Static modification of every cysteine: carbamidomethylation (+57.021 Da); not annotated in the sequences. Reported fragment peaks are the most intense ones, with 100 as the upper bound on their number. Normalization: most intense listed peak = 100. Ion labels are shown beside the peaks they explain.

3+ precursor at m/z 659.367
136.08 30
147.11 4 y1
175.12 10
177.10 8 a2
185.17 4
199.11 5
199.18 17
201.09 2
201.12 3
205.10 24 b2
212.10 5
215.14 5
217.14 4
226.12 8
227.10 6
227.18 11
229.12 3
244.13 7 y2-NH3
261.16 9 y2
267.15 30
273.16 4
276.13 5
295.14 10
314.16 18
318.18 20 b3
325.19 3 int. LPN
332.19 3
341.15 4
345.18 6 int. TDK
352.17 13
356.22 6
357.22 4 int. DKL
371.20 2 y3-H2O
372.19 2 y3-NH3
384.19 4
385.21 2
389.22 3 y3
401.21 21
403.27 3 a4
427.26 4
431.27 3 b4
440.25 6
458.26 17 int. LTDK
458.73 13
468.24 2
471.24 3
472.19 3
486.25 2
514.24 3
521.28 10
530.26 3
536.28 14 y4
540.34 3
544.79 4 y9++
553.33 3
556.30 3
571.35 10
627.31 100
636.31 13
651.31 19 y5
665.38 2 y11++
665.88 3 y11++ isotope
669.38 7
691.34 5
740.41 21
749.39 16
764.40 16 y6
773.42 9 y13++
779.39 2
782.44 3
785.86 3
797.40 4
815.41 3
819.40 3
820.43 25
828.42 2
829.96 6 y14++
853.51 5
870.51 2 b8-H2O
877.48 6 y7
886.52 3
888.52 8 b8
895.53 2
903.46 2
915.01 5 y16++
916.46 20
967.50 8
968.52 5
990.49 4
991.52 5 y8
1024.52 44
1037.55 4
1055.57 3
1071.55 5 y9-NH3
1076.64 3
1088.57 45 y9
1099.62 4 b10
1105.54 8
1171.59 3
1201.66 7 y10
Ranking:
#1 FGLLTDKLPNLLDFQNK - firm, 99%
Modified residues: none
Matched intensity: 31%
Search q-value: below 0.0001
Protein: NAD-dependent malic enzyme (maeA, Q7N6K4)
Residues: 338-354
Taxon: Photorhabdus laumondii
Order not fixed by the main ion series: T5-D6
Probably mixed in: FFGFALDFAQR (2+, m/z 659.83): y1 175.12, b2 295.14, b3 352.17, y4 521.28, y5 636.31, y6 749.39, y7 820.43, y8 967.50, y9 1024.52, y10 1171.59

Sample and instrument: Source species: Photorhabdus laumondii. The protein sample was treated with trypsin for digestion. Acquisition was done on Q Exactive.